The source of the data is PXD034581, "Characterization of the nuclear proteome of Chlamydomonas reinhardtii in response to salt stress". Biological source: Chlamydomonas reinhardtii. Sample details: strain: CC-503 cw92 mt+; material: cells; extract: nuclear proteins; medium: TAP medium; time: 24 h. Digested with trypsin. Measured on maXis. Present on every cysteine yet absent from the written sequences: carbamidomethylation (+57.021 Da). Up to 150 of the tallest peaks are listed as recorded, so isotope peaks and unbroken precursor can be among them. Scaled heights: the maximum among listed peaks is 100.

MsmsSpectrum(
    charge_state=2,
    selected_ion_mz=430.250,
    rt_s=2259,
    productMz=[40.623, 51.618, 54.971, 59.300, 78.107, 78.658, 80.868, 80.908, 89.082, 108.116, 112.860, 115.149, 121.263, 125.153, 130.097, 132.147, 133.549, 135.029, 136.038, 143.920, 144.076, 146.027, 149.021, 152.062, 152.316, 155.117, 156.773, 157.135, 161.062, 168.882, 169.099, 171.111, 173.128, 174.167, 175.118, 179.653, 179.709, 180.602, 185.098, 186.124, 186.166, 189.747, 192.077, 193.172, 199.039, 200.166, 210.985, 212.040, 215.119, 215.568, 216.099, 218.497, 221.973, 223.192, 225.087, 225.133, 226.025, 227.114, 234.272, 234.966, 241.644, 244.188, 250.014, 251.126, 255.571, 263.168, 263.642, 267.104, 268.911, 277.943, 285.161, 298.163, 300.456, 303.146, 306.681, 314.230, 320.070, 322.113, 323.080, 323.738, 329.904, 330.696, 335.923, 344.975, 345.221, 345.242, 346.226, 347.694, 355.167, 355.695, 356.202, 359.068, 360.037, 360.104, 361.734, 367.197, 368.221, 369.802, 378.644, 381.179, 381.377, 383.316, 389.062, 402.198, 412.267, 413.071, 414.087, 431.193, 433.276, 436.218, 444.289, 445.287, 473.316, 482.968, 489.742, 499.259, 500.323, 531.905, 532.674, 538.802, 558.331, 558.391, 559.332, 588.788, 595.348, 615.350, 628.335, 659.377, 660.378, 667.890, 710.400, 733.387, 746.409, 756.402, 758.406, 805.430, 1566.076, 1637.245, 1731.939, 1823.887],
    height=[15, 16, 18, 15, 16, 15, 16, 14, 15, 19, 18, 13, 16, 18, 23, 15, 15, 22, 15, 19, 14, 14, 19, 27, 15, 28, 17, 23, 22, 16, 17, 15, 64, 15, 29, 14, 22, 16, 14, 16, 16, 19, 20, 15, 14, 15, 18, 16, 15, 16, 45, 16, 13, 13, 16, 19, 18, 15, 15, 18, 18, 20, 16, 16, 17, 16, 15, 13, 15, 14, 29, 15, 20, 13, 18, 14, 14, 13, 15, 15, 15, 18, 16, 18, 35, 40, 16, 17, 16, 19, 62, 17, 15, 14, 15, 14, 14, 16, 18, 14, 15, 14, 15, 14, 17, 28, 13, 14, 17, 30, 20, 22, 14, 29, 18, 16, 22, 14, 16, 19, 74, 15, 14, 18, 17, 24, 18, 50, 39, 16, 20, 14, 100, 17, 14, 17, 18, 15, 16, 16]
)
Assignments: 175.118 -> y1 +R, 345.221 -> y3 +AV, 444.289 -> y4 +V, 558.331 -> y5 +N, 659.377 -> y6 +T, 746.409 -> y7 +S, 173.128 -> a2, 346.226 -> y3 isotope, 559.332 -> y5 isotope, 660.378 -> y6 isotope
Best match: LSTNVAVR (confidence 99%)
Modifications: none
Chemical formula: C36H66N12O12
Cleavages seen: 6 of 7
Precursor neutral mass: 858.485 Da
Order not shown by the fragments: A6-V7